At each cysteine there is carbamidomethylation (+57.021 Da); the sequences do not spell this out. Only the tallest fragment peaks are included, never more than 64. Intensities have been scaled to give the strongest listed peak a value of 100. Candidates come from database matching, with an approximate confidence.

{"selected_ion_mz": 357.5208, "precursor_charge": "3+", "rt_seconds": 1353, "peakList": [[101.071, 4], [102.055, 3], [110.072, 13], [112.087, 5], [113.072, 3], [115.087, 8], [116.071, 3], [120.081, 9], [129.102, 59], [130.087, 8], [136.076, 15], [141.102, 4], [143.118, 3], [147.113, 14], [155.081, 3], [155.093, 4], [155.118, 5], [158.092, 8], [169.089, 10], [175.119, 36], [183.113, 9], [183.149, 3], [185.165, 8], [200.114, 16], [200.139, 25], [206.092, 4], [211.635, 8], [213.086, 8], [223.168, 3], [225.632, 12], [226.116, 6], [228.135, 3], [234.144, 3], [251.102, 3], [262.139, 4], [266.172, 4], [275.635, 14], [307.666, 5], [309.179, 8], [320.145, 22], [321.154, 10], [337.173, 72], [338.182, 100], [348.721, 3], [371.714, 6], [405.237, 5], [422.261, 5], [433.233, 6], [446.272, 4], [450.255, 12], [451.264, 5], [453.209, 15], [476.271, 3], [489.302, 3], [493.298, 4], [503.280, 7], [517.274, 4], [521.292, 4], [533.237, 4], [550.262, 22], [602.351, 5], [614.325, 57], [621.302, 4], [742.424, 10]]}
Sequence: [Carbamyl]-RHLAPDYR
Certainty: 99%
Elemental formula: C46H71N17O13
Monoisotopic mass: 1069.5417 Da
Bonds covered: 7 of 7
Protein: Glycine amidinotransferase, mitochondrial (GATM, P50440)
Residues: 283-290
Observed mass: 1069.541 Da
Fragment annotation: 110.07 Imm-H; 112.09 Imm-R-NH3; 136.08 Imm-Y; 158.09 y(1)-NH3; 169.09 b(2)²⁺; 175.12 y(1); 200.11 b(1); 213.09 int PD; 225.63 b(3)²⁺; 275.64 y(4)²⁺; 309.18 a(2); 320.15 b(2)-NH3; 321.15 y(2)-NH3; 337.17 b(2); 338.18 y(2); 422.26 a(3); 433.23 b(3)-NH3; 450.26 b(3); 453.21 y(3); 493.30 a(4); 503.28 b(4)-H2O; 521.29 b(4); 533.24 y(4)-NH3; 550.26 y(4); 621.30 y(5)

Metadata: The material is from Homo sapiens. Sample details: material: liver tissue; method: LC-MS/MS, Q Exactive HF. The protein sample was treated with trypsin for digestion. Tandem mass spectra were obtained by HCD.